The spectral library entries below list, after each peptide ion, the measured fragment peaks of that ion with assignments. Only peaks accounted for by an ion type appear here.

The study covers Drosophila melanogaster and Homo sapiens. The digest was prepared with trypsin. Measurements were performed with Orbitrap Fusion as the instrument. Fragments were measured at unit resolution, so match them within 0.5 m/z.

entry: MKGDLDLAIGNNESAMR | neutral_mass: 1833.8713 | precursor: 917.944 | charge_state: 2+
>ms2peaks
878.21 (100) (y8)
991.28 (76) (y9)
1062.30 (55) (y10)
879.20 (36) (y8 isotope)
957.30 (33) (b9)
1175.38 (30) (y11)
660.12 (28) (b6)
852.35 (25) (y16++)
1063.44 (24) (y10 isotope)
992.32 (24) (y9 isotope)
432.04 (23) (b4)
1176.39 (22) (y11 isotope)
545.09 (19) (b5)
844.29 (18) (b8)
1290.43 (17) (y12)
243.03 (17) (b2-NH3)
464.08 (15) (y4)
260.10 (15) (b2)
175.06 (14) (y1)
821.20 (14) (y7)
661.11 (11) (b6 isotope)
773.25 (10) (b7)
745.22 (9) (a7)
908.62 (8) (precursor-H2O++)
Match confidence: 99%

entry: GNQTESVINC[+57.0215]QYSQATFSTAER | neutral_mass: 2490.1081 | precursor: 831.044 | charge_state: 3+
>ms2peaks
811.29 (100) (y7)
882.34 (85) (y8)
563.18 (61) (y5)
1097.37 (59) (y10)
710.25 (59) (y6)
812.27 (39) (y7 isotope)
1010.35 (34) (y9)
883.30 (27) (y8 isotope)
136.06 (27) (immonium Y)
1098.41 (26) (y10 isotope)
476.16 (23) (y4)
711.28 (22) (y6 isotope)
175.13 (21) (y1)
564.22 (16) (y5 isotope)
698.21 (16) (b7-H2O or b12++)
716.21 (14) (b7)
1011.36 (14) (y9 isotope)
512.16 (14) (b5-H2O)
864.34 (14) (y8-H2O)
530.15 (13) (b5)
375.13 (13) (y3)
1260.46 (13) (y11)
384.09 (12) (b4-NH3)
401.13 (12) (b4)
1079.34 (12) (y10-H2O)
304.12 (11) (y2)
Match confidence: 99%

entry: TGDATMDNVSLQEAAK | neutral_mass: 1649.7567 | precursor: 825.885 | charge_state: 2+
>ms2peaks
746.25 (100) (y7)
274.07 (87) (b3)
1074.36 (86) (y10)
1205.45 (50) (y11)
659.16 (45) (y6)
546.21 (42) (y5)
1075.37 (41) (y10 isotope)
959.32 (39) (y9)
418.22 (34) (y4)
345.05 (31) (b4)
747.18 (31) (y7 isotope)
845.25 (30) (y8)
428.06 (25) (b5-H2O)
147.05 (24) (y1)
129.09 (24) (y1-H2O)
289.09 (22) (y3)
960.31 (21) (y9 isotope)
218.09 (18) (y2)
905.27 (18) (b9)
446.11 (16) (b5)
159.05 (15) (b2)
529.16 (15) (y5-NH3)
256.13 (15) (b3-H2O)
1306.42 (15) (y12)
Match confidence: 99%

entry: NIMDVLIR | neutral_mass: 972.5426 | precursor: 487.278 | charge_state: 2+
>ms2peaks
200.15 (100) (a2)
746.31 (98) (y6)
500.29 (34) (y4)
747.27 (33) (y6 isotope)
615.28 (32) (y5)
228.10 (17) (b2)
175.14 (11) (y1)
616.24 (10) (y5 isotope)
401.26 (9) (y3)
501.26 (7) (y4 isotope)
288.18 (6) (y2)
271.12 (5) (y2-NH3)
359.16 (2) (b3)
384.20 (2) (y3-NH3)
Match confidence: 99%

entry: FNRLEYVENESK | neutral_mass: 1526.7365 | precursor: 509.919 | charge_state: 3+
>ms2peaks
120.19 (100) (immonium F)
136.15 (96) (immonium Y)
660.26 (78) (b5)
606.20 (66) (y5)
129.13 (64) (y1-H2O)
823.29 (55) (b6)
234.15 (42) (y2)
147.15 (38) (y1)
705.24 (34) (y6)
477.23 (28) (y4)
588.21 (26) (y5-H2O)
661.24 (25) (b5 isotope)
418.29 (25) (b3)
607.20 (24) (y5 isotope)
244.18 (20) (b2-H2O)
691.30 (20) (b11++ or y11++)
632.28 (20) (a5)
824.27 (18) (b6 isotope)
531.29 (18) (b4)
Match confidence: 99%